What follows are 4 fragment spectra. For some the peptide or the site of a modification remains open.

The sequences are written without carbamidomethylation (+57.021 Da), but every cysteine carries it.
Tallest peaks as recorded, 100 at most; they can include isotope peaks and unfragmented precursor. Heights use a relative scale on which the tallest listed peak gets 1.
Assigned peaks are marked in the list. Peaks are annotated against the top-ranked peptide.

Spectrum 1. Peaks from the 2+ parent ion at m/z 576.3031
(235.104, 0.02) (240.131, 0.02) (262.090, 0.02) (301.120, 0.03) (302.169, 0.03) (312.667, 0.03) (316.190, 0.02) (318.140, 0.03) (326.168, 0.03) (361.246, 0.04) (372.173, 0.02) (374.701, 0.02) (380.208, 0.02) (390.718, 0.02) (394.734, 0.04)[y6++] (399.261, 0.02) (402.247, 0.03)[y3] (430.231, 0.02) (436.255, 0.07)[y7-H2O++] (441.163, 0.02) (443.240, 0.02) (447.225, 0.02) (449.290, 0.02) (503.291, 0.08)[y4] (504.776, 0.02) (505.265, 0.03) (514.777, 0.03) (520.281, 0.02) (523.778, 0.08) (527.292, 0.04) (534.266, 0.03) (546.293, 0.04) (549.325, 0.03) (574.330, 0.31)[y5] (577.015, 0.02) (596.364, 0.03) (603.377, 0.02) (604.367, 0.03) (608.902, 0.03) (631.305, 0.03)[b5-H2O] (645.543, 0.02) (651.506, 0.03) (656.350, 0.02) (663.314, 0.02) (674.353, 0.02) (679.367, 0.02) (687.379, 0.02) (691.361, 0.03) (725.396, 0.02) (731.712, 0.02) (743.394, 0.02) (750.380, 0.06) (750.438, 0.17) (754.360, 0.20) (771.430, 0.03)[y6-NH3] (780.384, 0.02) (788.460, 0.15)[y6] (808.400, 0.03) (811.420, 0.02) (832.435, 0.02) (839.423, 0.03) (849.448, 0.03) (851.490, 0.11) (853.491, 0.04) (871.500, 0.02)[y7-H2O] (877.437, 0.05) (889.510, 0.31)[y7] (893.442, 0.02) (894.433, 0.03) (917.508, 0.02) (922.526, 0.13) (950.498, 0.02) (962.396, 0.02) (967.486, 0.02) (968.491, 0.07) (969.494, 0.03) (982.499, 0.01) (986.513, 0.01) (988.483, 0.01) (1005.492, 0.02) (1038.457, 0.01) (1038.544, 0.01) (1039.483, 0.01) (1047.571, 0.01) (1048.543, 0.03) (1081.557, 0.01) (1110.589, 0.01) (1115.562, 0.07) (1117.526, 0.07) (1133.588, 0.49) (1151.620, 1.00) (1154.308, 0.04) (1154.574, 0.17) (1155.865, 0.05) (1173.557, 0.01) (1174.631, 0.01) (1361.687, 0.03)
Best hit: DFTK(+86.04)ATNIR
ID confidence: 90%
Also possible: none found
Mods: hydroxyisobutyrylation on K4 | Theoretical neutral mass: 1150.5982 Da | Precursor error: -5.7 ppm | Matched intensity: 20% | Bond coverage: 5 of 8 | Measured neutral mass: 1150.592 Da | Residues the ladder does not order: D1-F2, N7-R9

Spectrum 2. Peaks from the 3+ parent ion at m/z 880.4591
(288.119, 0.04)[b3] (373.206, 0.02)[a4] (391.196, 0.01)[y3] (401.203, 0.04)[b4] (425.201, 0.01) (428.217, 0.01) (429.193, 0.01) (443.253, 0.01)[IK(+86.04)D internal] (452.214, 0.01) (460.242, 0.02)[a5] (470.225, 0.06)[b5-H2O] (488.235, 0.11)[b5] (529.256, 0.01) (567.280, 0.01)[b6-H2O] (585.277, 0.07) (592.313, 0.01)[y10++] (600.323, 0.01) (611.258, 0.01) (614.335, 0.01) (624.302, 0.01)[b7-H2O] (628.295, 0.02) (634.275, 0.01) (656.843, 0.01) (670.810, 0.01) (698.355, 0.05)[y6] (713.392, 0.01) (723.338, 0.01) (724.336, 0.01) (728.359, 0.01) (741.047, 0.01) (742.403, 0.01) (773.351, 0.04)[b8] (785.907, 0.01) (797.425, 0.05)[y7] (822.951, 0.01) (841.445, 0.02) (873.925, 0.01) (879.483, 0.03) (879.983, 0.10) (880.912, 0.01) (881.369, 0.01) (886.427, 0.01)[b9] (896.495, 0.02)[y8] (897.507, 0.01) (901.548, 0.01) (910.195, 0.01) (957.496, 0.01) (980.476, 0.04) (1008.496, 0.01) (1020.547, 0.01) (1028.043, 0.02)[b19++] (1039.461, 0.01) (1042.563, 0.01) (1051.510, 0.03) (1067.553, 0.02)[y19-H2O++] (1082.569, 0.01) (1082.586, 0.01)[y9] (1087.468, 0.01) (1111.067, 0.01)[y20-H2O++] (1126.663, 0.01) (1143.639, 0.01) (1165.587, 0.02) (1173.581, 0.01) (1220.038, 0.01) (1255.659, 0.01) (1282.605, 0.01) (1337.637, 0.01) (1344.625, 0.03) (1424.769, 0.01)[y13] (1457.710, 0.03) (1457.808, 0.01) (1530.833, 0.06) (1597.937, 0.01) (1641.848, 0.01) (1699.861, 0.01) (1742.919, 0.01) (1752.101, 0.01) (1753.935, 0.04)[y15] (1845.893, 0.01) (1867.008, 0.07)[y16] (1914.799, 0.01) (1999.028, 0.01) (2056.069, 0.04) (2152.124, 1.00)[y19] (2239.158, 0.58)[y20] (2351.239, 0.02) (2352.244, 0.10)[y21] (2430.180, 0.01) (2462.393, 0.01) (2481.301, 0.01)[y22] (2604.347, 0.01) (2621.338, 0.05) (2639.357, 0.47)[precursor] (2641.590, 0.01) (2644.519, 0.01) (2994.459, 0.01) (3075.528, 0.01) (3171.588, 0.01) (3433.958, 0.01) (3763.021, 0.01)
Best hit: TGEISPGMIK(+86.04)DLGATWVVLGHSER
ID confidence: 40%
Also possible: none found
Measured neutral mass: 2638.355 Da

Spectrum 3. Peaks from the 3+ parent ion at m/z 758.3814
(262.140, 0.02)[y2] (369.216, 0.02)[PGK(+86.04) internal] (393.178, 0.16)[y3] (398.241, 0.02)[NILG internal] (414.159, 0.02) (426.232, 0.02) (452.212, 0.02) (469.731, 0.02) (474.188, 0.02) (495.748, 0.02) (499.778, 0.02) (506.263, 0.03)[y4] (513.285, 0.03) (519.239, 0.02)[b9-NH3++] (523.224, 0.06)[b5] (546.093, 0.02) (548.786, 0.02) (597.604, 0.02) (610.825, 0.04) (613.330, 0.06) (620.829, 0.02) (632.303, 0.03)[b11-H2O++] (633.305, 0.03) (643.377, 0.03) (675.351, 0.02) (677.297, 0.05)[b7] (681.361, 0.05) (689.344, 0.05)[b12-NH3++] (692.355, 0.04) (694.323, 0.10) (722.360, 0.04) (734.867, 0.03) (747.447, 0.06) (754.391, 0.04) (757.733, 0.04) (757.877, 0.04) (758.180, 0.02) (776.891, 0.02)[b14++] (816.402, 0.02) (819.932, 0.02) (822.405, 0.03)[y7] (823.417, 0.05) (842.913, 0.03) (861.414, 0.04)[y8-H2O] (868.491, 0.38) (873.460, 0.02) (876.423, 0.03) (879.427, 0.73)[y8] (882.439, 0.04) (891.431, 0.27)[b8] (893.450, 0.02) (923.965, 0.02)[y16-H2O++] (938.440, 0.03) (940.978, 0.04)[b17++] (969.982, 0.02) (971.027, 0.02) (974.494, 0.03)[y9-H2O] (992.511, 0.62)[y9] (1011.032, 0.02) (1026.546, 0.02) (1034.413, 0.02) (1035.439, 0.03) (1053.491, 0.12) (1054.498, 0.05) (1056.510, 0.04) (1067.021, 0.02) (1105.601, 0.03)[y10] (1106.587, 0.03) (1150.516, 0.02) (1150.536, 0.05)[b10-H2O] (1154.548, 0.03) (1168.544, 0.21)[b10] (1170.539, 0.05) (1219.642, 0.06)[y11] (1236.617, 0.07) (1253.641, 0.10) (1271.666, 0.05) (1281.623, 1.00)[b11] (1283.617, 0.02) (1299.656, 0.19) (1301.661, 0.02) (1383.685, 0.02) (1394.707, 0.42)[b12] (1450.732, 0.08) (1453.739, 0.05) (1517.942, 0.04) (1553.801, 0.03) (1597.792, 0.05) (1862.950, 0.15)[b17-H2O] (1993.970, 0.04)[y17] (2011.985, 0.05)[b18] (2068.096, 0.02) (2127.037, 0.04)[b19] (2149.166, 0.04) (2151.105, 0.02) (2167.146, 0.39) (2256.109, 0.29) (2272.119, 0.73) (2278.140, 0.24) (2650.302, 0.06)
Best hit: HAAENPGK(+86.04)YNILGTNTIMDK
ID confidence: 90%
Also possible: none found
Mods: hydroxyisobutyrylation on K8 | Theoretical neutral mass: 2272.1158 Da | Precursor error: +2.9 ppm | Matched intensity: 49% | Bond coverage: 14 of 19 | Measured neutral mass: 2272.122 Da | Residues the ladder does not order: H1-A3, E4-N5, P6-G7, N15-T16

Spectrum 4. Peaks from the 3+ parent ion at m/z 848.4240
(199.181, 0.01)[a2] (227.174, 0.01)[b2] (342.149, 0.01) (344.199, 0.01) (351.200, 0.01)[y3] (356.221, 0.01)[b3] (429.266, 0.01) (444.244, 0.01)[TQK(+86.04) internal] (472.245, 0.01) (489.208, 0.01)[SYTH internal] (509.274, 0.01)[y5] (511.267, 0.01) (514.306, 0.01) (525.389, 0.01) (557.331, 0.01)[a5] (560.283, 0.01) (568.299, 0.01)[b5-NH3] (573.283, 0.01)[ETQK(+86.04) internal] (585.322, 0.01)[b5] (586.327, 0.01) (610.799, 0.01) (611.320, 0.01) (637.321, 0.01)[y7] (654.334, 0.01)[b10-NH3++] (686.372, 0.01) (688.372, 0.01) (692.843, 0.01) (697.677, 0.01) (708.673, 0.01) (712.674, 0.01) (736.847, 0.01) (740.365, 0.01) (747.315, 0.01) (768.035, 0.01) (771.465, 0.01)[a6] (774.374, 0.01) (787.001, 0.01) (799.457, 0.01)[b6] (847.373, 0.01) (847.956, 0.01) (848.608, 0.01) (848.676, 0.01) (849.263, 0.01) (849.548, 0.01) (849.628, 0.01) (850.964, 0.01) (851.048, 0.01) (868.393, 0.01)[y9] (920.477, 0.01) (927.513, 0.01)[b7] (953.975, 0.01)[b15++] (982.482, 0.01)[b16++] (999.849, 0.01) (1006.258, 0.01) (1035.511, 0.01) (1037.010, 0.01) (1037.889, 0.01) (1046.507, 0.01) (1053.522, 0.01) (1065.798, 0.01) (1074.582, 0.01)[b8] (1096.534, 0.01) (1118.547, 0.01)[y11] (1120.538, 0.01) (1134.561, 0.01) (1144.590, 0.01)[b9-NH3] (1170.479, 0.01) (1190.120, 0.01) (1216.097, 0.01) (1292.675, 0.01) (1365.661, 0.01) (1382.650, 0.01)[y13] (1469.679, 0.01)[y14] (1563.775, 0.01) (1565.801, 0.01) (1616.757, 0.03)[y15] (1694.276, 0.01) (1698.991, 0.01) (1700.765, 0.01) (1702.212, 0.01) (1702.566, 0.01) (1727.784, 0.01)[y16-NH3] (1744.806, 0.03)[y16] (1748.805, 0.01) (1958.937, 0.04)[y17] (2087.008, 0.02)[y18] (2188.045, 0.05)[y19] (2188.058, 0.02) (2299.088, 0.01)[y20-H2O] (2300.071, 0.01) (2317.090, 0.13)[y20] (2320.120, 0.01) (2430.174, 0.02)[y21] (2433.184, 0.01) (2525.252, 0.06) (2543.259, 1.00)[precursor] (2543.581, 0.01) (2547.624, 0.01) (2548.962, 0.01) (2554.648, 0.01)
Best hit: ILETQK(+86.04)QFSYTHICAGASAFGK
ID confidence: 40%
Also possible: none found
Measured neutral mass: 2542.250 Da

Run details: The analysed material came from Mus musculus. The protease here was trypsin. Spectrometer: timsTOF Pro. Processing: isotope clusters collapsed and converted to charge 1; other peaks left as measured.